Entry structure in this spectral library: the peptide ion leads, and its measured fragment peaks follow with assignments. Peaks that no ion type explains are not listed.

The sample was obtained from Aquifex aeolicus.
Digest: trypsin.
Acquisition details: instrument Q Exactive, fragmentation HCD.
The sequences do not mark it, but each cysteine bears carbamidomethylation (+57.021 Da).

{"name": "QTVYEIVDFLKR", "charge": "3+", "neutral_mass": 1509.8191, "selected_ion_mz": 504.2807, "masses": [173.129,175.119,201.123,202.118,212.103,213.087,215.139,230.113,235.145,243.133,263.138,265.118,282.187,293.113,303.216,311.171,339.703,389.234,392.183,406.196,416.298,445.777,474.233,475.223,498.278,498.612,501.294,510.297,563.366,591.830,603.277,678.393,716.362,777.462,890.544,1019.587,1182.655], "heights": [9,24,6,6,11,6,17,6,14,6,7,20,14,36,9,8,10,19,10,6,16,25,7,7,13,18,21,14,45,27,51,100,27,76,31,17,7], "label": ["internal TV-CO","y1","internal TV","a2","b2-H2O","b2-NH3","internal EI-CO","b2","internal VY-CO","internal EI","internal VY","internal YE-CO","y4(2+)","internal YE","y2","b3-H2O","y5(2+)","y6(2+)","internal VYE","internal YEI","y3","y7(2+)","b4-H2O","b4-NH3","p-H2O(3+)","p-H2O(3+) 13C","y8-H2O(2+)","y8(2+)","y4","y9(2+)","b5-H2O","y5","b6-H2O","y6","y7","y8","y9"]}
Assignment confidence: near certain, 99%

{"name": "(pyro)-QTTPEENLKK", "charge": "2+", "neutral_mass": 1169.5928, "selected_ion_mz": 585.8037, "masses": [195.076,199.108,227.103,275.208,296.121,356.144,420.238,420.732,429.240,470.188,470.757,479.763,502.338,583.276,631.379,760.423,857.473], "heights": [9,13,9,10,9,8,7,9,100,8,7,8,9,7,21,15,67], "label": ["b2-H2O","internal TP","internal PE","y2","b3-H2O","internal PEE","y7-H2O(2+)","y7-NH3(2+)","y7(2+)","internal PEEN","y8-H2O(2+)","y8(2+)","y4","internal PEENL","y5","y6","y7"]}
Assignment confidence: near certain, 99%